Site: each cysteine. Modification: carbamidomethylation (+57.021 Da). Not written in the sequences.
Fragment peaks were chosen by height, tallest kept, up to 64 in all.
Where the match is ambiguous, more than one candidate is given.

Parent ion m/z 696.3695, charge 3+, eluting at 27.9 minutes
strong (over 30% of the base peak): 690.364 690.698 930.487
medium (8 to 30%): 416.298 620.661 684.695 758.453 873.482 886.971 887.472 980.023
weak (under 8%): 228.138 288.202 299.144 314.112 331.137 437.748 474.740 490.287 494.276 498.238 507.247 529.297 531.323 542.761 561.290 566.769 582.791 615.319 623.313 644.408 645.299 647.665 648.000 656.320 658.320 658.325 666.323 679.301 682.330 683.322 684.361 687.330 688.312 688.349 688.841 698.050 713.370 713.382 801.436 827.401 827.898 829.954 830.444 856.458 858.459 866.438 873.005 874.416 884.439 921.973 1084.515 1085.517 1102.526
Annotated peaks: b_2 228.138; y_3 416.298; b_11-NH3++ 507.247; y_9++ 529.297; y_4 531.323; b_12-NH3++ 542.761; y_18+++ 620.661; y_5 644.408; b_14-H2O++ 656.320; b_8-NH3 682.330; prec-H2O+++ 690.364; prec-NH3+++ 690.698; y_6 758.453; y_14++ 801.436; b_17-H2O++ 827.401; b_17-NH3++ 827.898; y_15++ 829.954; y_7-NH3 856.458; y_16++ 858.459; y_7 873.482; b_18-NH3++ 884.439; y_17++ 886.971; y_17++ M+1 887.472; y_18-NH3++ 921.973; y_18++ 930.487; y_19++ 980.023; b_12-NH3 1084.515; b_12-NH3 M+1 1085.517
Candidate sequences:
1. QVSGGGGRPSFAIDNLDIRK (prob. 99%)
Mods: none; Elemental formula: C89H147N29O29; Theoretical neutral mass: 2086.0919 Da; Intensity explained: 76%; Cleavages seen: 12 of 19; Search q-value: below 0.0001; Residues whose order the peaks leave open: G7-F11, A12-I13, I18-K20

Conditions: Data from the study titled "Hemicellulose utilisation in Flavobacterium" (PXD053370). The analysed material came from Flavobacterium sp. F52. Recorded for this sample: strain: DSM2064 (UW101); material: whole cells; medium: minimal A medium with xyloglucan. The proteins had been digested by trypsin. MS used: Orbitrap Fusion.